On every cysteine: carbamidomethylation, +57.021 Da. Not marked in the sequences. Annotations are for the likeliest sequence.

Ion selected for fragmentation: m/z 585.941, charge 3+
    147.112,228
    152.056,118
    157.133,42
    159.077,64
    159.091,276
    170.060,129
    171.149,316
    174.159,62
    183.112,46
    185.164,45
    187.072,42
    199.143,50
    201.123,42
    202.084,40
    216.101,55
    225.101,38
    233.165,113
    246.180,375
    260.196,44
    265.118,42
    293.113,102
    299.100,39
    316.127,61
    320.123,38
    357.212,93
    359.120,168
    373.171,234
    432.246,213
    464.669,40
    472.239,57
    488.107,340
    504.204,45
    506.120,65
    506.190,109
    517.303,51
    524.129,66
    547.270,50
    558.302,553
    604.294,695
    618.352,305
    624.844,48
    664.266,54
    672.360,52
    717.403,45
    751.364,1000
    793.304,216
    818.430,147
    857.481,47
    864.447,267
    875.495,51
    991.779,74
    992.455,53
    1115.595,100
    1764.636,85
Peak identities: y1 (147.11), internal AD-CO (159.08), internal AD (187.07), y2 (246.18), a2 (265.12), b2 (293.11), internal FGD (320.12), internal GDAD (359.12), y4 (432.25), y5 (547.27), y6 (604.29), b6 (664.27), y7 (751.36), b7 (793.30), y8 (864.45)
What it could be:
  YEANADEVLFGDADVK (firm)
Modifications: none | Elemental formula: C77H114N18O29 | Organism: Caenorhabditis elegans

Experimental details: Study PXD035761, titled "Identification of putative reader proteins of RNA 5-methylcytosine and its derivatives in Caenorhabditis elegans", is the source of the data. Origin (species): Caenorhabditis elegans. The sample: material: whole worm lysate, RNA bait pulldown; time: gravid adult; medium: NGM plates with E. coli HB101. Digested with trypsin. MS used: Q Exactive. The peak lists were processed by MaxQuant, which moves fragments of known charge to their 1+ m/z.